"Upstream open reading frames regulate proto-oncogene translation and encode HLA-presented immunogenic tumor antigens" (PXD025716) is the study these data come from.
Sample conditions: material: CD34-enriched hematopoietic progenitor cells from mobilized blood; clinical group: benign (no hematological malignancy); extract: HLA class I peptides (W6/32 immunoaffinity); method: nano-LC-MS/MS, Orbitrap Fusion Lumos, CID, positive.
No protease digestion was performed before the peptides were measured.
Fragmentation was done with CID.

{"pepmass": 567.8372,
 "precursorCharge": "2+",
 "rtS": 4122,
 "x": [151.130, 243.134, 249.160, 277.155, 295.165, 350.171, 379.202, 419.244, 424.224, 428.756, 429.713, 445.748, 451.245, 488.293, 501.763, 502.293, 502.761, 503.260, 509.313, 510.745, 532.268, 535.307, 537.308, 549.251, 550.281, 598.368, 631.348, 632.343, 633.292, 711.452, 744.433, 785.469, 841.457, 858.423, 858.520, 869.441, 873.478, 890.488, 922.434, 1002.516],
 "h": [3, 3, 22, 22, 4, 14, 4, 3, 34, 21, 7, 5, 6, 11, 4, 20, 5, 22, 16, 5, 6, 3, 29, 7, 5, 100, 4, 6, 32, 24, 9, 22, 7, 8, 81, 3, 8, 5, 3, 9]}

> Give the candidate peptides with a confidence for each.
IYFIPRNVI, confident, 99%

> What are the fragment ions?
598.368 y5
711.452 y6
858.520 y7
277.155 b2
424.224 b3
537.308 b4
502.293 b8(2+)
249.160 a2
509.313 a4

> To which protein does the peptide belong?
Lysine-specific demethylase 9 (RSBN1, Q5VWQ0), residues 675 to 683.